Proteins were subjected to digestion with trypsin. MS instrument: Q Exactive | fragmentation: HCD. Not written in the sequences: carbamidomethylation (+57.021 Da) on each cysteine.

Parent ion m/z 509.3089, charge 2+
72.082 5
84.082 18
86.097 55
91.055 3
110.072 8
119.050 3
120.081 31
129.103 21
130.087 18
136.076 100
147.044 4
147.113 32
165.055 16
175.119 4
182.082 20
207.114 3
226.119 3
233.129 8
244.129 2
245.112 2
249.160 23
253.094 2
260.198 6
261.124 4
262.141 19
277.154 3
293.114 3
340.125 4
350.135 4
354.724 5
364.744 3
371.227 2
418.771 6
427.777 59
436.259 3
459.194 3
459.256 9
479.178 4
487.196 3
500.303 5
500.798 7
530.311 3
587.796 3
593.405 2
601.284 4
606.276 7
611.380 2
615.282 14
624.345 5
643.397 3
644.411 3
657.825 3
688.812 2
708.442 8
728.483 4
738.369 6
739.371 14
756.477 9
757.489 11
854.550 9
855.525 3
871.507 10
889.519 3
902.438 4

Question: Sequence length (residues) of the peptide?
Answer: A total of 8 residues.

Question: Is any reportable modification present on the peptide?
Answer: No modification to report.

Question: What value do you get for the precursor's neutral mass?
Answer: 1016.603 Da; that is (m/z − 1.00728) times 2.

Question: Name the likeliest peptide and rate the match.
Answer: {"YPLRLIDK": "firm"}

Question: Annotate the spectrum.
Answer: imm(Y) = 136.08; y7^2 = 427.78; imm(L/I) = 86.10; y1 = 147.11; y1-18 = 129.10; y2 = 262.14; imm(K-17) = 84.08; y1-17 = 130.09; y6 = 757.49; b7 = 871.51; y7 = 854.55; b6 = 756.48; int(PLRLID) = 708.44; a2 = 233.13; p-17^2 = 500.80; y7-18^2 = 418.77; p-18^2 = 500.30; b2 = 261.12; a6 = 728.48; y5 = 644.41; b7^2 = 436.26; b5 = 643.40; b4 = 530.31; y2-18 = 244.13; y2-17 = 245.11

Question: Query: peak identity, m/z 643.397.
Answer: The annotation at m/z 643.397 is b5, which stands for the first 5 residues (YPLRL), charge 1+.